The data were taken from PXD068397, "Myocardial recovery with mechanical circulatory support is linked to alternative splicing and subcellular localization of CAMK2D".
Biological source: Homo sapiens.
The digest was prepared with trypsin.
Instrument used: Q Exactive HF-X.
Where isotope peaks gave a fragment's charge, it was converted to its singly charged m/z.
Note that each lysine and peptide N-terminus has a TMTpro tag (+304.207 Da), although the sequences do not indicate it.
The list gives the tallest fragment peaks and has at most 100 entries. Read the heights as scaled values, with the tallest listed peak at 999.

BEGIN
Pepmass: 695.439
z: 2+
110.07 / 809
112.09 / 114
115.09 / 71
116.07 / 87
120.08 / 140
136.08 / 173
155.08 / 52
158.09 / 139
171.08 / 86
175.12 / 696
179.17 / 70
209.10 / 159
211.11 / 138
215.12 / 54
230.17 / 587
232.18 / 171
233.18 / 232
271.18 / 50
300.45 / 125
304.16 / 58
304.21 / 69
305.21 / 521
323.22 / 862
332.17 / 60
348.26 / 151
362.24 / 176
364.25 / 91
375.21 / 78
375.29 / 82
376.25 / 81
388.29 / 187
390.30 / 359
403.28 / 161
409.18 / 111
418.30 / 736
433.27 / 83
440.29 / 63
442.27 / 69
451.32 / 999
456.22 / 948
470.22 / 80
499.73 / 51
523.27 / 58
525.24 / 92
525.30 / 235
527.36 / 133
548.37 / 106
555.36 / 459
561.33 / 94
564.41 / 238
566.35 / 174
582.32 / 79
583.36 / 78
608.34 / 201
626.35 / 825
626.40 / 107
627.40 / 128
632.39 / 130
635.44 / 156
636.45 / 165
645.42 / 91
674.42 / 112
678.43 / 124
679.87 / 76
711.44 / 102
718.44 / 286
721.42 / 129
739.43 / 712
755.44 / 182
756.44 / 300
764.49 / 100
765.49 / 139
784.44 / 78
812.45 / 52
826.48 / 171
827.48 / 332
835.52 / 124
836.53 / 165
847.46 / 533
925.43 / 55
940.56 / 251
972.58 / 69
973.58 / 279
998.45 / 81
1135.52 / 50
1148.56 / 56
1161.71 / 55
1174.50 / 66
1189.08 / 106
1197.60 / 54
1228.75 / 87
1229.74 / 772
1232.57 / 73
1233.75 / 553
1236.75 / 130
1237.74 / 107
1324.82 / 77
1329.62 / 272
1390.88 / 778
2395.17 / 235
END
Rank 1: LHAEAIK, 99%
Molecular formula: C51[13C]14H110N12[15N]4O16; Explained intensity: 25%; Cleavages seen: 6 of 6; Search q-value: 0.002; Species: Homo sapiens; Measured neutral mass: 1388.863 Da; Order not shown by the fragments: none
Annotation: 110.07: H immonium | 305.21: cleaved tag | 390.30: a1 | 409.18: HAEA internal | 418.30: b1 | 451.32: y1 | 527.36: a2 | 555.36: b2 | 564.41: y2 | 626.40: b3 | 635.44: y3 | 755.44: b4 | 764.49: y4 | 826.48: b5 | 835.52: y5 | 972.58: y6